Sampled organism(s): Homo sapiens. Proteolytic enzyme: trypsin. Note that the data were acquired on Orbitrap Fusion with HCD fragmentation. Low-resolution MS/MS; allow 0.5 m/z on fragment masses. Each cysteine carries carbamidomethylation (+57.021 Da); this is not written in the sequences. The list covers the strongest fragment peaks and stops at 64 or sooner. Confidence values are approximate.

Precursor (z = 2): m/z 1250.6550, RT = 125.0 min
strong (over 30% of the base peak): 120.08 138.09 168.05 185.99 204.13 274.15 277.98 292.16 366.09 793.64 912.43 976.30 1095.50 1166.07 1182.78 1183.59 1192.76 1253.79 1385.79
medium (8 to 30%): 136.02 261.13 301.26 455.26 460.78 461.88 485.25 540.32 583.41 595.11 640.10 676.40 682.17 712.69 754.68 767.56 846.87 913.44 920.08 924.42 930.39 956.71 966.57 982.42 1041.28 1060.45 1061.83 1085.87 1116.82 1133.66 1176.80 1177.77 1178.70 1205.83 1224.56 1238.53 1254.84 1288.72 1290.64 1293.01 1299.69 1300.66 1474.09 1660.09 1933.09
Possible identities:
  ALYGYATTADGYAPEYPLPLIIK (prob. 0.90)
Modifications: none; Calculated mass: 2499.2937 Da; Error: +0.7 ppm; Share of listed intensity explained: 27%; Protein: Desmocollin-1 (DSC1, Q08554); Precursor neutral mass: 2499.295 Da; Cleavage: one end was not made by the enzyme; Stretches of unproven order: A1-Y5, A6-T8, G11-Y12, P17-L18, P19-K23
Annotated peaks: 136.02 [immonium Y], 540.32 [a5], 583.41 [y5], 793.64 [y7], 912.43 [b9], 913.44 [b9 M+1], 956.71 [y8], 1085.87 [y9], 1182.78 [y10], 1183.59 [y10 M+1], 1253.79 [y11], 1254.84 [y11 M+1], 1290.64 [a13], 1474.09 [y13], 1660.09 [y15], 1933.09 [y18]